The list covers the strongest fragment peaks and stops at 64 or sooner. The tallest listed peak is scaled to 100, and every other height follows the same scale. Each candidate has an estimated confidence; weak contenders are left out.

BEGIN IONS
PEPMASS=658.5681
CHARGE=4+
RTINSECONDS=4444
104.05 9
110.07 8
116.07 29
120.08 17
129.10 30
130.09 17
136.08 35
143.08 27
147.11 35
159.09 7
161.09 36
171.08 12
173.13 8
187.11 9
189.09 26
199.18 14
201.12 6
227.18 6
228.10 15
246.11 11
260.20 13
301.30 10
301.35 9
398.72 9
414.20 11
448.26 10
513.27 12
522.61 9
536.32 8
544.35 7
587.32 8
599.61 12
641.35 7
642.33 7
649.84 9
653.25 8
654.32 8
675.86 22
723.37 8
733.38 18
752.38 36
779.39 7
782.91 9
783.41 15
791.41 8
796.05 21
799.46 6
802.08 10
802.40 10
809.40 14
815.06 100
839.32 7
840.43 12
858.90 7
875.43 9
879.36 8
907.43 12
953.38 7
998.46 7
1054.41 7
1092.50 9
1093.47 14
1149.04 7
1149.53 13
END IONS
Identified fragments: [(147.11, "y1 +K"), (260.20, "y2 +L"), (448.26, "y4 +MG"), (675.86, "y12++"), (733.38, "y13++ +D"), (782.91, "y14++ +V"), (840.43, "y15++ +D"), (723.37, "y20+++"), (752.38, "y21+++ +S"), (796.05, "y22+++ +M"), (815.06, "y23+++ +G"), (189.09, "b2 +ST"), (246.11, "b3 +G"), (1092.50, "b21++"), (129.10, "y1-H2O"), (130.09, "y1-NH3"), (171.08, "b2-H2O"), (228.10, "b3-H2O"), (161.09, "a2"), (143.08, "int AA"), (104.05, "immonium M"), (120.08, "immonium F"), (783.41, "y14++ 13C")]
Plausible peptides:
1) STGMSSRSGTDVDAANLRETFMGLK	0.90
Chemical formula: C107H179N33O40S2
Share of listed intensity explained: 55%
Organism: Mus musculus
Order taken from the database: S1-T2, S6-T10, A14-F21, M22-G23

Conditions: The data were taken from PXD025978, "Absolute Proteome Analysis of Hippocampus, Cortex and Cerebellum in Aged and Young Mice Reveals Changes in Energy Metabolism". The sample analysed here came from Mus musculus. Sample conditions: strain: C57BL/10J; extract: SDS lysate, MED FASP LysC and trypsin digest. For digestion, trypsin was used. Fragmentation by HCD; spectra measured on Q Exactive HF.